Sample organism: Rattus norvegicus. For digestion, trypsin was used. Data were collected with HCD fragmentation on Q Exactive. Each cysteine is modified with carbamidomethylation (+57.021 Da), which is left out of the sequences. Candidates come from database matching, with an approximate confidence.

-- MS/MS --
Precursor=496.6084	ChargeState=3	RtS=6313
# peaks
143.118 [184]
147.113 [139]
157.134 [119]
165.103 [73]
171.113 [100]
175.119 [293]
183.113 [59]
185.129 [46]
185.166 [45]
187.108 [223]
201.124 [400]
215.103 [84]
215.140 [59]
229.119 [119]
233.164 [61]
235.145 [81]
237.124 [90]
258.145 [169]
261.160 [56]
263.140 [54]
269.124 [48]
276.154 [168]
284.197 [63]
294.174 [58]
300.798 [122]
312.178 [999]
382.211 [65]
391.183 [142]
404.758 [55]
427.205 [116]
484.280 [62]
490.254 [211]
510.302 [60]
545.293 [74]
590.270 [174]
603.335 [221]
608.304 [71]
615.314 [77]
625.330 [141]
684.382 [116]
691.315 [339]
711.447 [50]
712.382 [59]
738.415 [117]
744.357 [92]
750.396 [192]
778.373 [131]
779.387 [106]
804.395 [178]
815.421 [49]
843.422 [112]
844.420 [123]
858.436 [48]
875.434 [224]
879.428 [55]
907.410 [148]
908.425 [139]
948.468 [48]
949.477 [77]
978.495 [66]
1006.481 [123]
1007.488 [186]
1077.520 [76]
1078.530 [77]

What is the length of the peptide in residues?
The peptide has 13 residues.

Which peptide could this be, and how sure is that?
DLKPGNIFLVDEK
Estimated probability: 99%
Other candidates: nothing close

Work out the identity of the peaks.
147.11 y1
276.15 y2
391.18 y3
490.25 y4
603.34 y5
750.40 y6
229.12 b2
625.33 b6
738.42 b7
258.15 y2-H2O
608.30 b6-NH3
201.12 a2
269.12 int PGN
382.21 int PGNI
Probable second peptide in the scan: VEVRPMMYVALTYDHR, charge 4, m/z 495.75; its peaks: y1 175.12, y2 312.18, y3 427.21, y4 590.27, y5 691.32, b6 712.38, y6 804.40, b7 843.42, y7 875.43, b8 1006.48